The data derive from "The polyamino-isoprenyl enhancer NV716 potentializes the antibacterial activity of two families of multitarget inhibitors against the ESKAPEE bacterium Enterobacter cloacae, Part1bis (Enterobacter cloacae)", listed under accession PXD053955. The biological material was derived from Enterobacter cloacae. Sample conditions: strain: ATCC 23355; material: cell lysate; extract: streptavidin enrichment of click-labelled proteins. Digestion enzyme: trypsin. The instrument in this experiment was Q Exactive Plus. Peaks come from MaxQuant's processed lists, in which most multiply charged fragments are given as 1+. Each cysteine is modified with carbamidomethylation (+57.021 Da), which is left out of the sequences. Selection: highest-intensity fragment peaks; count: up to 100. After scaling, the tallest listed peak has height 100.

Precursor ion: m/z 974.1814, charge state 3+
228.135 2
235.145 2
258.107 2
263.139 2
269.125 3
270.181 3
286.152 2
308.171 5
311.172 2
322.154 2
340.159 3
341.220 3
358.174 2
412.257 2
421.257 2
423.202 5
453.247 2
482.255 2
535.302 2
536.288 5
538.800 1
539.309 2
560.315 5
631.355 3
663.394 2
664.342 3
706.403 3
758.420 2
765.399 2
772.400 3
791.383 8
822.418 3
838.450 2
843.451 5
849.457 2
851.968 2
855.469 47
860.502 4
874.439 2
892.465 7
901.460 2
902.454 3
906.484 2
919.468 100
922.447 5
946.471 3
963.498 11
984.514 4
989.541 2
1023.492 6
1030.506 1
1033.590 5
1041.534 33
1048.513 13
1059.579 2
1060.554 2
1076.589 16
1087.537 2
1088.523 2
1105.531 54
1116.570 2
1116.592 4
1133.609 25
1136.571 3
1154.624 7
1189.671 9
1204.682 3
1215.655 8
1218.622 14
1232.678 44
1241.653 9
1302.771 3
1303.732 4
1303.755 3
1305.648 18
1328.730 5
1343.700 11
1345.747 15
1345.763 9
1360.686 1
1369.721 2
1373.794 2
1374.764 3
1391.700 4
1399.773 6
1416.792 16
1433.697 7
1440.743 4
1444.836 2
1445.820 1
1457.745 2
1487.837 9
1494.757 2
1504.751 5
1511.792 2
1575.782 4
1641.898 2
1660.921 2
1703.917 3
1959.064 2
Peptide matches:
1. GHIINK[+43.0058]GEAIGVIAAQSIGEPGTQLTM[+15.9949]R: 90%
Chemical formula: C124H210N38O41S | Error: -0.4 ppm | Protein: DNA-directed RNA polymerase subunit beta' (rpoC, A0A7H8UAG5) | Protein positions: 906-933 | Species: Enterobacter cloacae | Observed mass: 2919.522 Da | Order not fixed by the main ion series: G1-I3, G7-E8, M27-R28
Annotation: y_2 at 322.154; y_3 at 423.202; y_4 at 536.288; y_5 at 664.342; y_6 at 765.399; y_7 at 822.418; y_8 at 919.468; y_9 at 1048.513; y_10 at 1105.531; y_11 at 1218.622; y_12 at 1305.648; y_13 at 1433.697; y_14 at 1504.751; y_15 at 1575.782; b_3 at 308.171; b_4 at 421.257; b_5 at 535.302; b_6 at 706.403; b_8 at 892.465; b_9 at 963.498; b_9(2+) at 482.255; b_10 at 1076.589; b_10(2+) at 538.800; b_11 at 1133.609; b_12 at 1232.678; b_13 at 1345.763; b_14 at 1416.792; b_15 at 1487.837; b_17(2+) at 851.968; y_7-CH4SO at 758.420; y_8-CH4SO at 855.469; y_8-H2O at 901.460; y_9-CH4SO at 984.514; y_9-H2O at 1030.506; y_10-CH4SO at 1041.534; y_11-CH4SO at 1154.624; y_14-CH4SO at 1440.743; y_15-CH4SO at 1511.792; y_24-H2O(2+) at 1241.653; b_9-NH3 at 946.471; b_11-NH3 at 1116.570; b_12-NH3 at 1215.655; b_13-NH3 at 1328.730; b_14-NH3 at 1399.773; b_17-NH3(2+) at 843.451; a_12 at 1204.682; int. IN at 228.135; int. GEA at 258.107; int. IGV at 270.181; int. NK[+43.0058] at 286.152; int. K[+43.0058]GE-H2O at 340.159; int. IIN at 341.220; int. K[+43.0058]GE at 358.174